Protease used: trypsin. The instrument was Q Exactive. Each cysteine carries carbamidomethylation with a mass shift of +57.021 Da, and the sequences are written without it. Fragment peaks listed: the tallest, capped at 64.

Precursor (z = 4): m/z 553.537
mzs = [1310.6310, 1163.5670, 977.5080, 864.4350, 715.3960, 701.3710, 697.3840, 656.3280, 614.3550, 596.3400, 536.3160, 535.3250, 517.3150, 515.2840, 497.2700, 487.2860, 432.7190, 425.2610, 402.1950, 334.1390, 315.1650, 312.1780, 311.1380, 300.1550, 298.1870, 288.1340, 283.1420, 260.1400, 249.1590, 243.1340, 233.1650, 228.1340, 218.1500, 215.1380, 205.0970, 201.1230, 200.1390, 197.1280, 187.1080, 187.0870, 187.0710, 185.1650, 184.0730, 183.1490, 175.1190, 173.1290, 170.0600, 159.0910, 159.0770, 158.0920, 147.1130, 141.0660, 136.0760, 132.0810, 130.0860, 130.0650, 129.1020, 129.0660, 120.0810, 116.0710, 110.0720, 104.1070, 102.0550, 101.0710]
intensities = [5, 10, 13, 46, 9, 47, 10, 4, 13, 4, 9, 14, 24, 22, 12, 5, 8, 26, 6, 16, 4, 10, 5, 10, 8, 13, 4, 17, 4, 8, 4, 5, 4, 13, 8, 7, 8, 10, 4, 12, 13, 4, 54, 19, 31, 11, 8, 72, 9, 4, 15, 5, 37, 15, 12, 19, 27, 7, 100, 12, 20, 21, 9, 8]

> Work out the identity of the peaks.
175.1190: y1 +R | 312.1780: y2 +H | 425.2610: y3 +L | 701.3710: y5 +FE | 864.4350: y6 +Y | 432.7190: y6(2+) | 977.5080: y7 +L | 1163.5670: y9 +GE | 1310.6310: y10 +F | 200.1390: b2 +KA | 315.1650: b3 +D | 402.1950: b4 +S | 515.2840: b5 +L | 614.3550: b6 +V | 715.3960: b7 +T | 158.0920: y1-NH3 | 497.2700: b5-H2O | 596.3400: b6-H2O | 697.3840: b7-H2O | 487.2860: a5 | 159.0770: int(AD-CO) | 173.1290: int(SL-CO) | 187.0710: int(AD) | 201.1230: int(SL) | 205.0970: int(FG) | 215.1380: int(EL-CO) | 243.1340: int(EL) | 260.1400: int(TW-CO) | 283.1420: int(YF-CO) | 288.1340: int(TW) | 300.1550: int(GEL) | 311.1380: int(YF) | 334.1390: int(FGE) | 102.0550: immonium E | 110.0720: immonium H | 120.0810: immonium F | 136.0760: immonium Y | 159.0910: immonium W

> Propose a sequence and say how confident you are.
KADSLVTWFGELYFELHR
How sure: 99%

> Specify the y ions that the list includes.
y1, y2, y3, y5, y6, y7, y9 and y10.

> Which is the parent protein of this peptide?
Alpha-mannosidase (gh38-1, Q7S1L0), residues 541 to 558.

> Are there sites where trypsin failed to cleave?
The count is 1, after K1.